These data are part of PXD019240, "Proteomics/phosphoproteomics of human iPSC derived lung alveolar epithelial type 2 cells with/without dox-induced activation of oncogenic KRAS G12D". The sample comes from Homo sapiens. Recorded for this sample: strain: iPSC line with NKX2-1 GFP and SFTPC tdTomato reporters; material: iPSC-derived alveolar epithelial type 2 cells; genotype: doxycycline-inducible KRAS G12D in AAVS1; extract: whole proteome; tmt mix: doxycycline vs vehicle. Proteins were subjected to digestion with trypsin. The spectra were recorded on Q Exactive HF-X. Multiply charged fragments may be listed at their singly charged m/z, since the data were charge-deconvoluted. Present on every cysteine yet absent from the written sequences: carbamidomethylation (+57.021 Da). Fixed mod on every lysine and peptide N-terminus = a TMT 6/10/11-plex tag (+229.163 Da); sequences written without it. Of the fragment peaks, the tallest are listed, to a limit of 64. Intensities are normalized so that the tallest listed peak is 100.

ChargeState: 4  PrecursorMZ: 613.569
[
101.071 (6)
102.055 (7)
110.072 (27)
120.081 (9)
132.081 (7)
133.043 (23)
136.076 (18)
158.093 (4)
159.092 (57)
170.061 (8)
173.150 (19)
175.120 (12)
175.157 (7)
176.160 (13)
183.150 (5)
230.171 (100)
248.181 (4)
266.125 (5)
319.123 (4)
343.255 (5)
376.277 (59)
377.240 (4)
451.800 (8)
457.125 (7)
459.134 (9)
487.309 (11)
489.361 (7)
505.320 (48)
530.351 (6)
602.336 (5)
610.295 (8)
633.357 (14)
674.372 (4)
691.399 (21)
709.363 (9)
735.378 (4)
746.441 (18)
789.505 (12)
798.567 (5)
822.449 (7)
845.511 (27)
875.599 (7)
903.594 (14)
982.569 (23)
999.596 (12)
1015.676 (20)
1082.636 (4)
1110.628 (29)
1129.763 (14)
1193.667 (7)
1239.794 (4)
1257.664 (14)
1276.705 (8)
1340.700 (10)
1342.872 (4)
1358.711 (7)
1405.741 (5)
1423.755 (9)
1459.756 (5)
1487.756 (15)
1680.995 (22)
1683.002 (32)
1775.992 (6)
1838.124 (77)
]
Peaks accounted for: y1 = 376.277, y2 = 505.320, y3 = 691.399, b1 = 377.240, b3 = 633.357, b4 = 746.441, b5 = 845.511, b6 = 982.569, b7 = 1110.628, b8 = 1257.664, b9 = 1358.711, b10 = 1487.756, y2-H2O = 487.309, y3-NH3 = 674.372, b8-CH4SO = 1193.667, b9-H2O = 1340.700, b10-CH4SO = 1423.755, b10-H2O^2 = 735.378, a7 = 1082.636, a10 = 1459.756, int(HQ) = 266.125, Q immonium = 101.071, E immonium = 102.055, H immonium = 110.072, F immonium = 120.081, C(cam) immonium = 133.043, W immonium = 159.092, intact tag = 230.171
Candidate: FQQLVHQM[Oxidation]TELCWEK
Certainty: 99%
Modifications: oxidation on M8; Cleavages seen: 12 of 14; Protein: Mitochondrial import inner membrane translocase subunit Tim8 A (TIMM8A, O60220); Position in protein: 32-46; Species: Homo sapiens; Observed mass: 2450.247 Da; Stretches of unproven order: L11-C12